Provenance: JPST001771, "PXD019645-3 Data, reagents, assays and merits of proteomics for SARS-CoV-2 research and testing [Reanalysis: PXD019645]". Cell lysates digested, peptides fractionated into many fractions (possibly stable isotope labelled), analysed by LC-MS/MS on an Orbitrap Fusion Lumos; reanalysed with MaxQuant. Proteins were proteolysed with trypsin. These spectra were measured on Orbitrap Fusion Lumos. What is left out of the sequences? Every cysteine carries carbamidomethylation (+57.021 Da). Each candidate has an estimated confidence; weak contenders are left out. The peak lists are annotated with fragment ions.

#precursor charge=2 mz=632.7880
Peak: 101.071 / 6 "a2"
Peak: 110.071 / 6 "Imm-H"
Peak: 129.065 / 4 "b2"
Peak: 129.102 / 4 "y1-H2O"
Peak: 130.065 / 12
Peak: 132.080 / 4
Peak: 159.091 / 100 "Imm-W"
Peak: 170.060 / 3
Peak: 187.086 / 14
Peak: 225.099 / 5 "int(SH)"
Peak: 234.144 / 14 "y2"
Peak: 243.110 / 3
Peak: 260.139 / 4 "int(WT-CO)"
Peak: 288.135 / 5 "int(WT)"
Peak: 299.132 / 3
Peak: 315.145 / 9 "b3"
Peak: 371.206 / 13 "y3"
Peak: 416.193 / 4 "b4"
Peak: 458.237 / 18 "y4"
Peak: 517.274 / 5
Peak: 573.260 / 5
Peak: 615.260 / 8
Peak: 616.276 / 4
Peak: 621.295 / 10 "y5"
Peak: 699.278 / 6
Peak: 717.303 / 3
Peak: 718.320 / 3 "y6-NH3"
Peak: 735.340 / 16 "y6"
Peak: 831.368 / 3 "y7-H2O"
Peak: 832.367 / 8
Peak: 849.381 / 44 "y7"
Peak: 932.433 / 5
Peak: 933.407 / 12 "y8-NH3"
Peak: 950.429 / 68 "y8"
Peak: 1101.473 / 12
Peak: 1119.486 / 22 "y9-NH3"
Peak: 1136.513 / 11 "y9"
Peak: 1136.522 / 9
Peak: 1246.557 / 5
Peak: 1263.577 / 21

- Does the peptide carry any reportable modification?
  None to report.

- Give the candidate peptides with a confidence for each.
  * GAWTNNYSHSK (prob. 99%)

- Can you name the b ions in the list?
  b2, b3 and b4.

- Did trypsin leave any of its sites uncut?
  None.